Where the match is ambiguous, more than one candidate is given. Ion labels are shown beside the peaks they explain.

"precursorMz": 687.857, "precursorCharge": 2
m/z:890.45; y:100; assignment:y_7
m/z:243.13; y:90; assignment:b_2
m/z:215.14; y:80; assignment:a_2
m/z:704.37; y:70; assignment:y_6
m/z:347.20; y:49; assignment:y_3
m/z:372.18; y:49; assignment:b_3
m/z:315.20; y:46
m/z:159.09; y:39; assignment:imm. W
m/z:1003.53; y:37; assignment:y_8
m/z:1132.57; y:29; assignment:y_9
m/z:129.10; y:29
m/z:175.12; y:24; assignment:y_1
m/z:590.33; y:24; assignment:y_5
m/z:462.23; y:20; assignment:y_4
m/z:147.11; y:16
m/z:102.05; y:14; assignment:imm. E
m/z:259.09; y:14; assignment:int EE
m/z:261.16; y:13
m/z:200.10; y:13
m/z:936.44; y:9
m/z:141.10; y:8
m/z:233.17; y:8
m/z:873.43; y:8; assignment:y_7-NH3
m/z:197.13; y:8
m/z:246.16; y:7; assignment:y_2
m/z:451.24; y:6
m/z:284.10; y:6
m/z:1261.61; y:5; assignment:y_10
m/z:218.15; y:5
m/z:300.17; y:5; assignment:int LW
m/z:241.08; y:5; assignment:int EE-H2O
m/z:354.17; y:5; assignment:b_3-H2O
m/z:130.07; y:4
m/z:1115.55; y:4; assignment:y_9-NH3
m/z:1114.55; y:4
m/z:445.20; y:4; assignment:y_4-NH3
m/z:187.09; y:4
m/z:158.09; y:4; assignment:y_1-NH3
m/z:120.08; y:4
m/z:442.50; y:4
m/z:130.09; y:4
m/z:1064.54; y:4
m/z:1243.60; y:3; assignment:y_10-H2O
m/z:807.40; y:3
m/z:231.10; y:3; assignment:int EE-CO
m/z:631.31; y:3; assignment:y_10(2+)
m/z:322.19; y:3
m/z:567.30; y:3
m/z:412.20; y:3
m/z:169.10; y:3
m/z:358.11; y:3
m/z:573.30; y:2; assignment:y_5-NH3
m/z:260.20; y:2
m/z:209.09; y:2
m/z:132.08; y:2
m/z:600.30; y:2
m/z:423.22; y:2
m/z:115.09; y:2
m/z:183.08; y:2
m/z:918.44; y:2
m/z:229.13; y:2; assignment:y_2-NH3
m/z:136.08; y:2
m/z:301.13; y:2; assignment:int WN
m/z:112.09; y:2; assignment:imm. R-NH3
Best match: LEELWNKDTAR (prob. 99%)
Modifications: none; Formula: C60H95N17O20; Bond coverage: 10 of 10; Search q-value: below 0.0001; Precursor neutral mass: 1373.699 Da; Stretches of unproven order: none

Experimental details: Peptides were generated by digestion with trypsin. Note that the instrument was Q Exactive.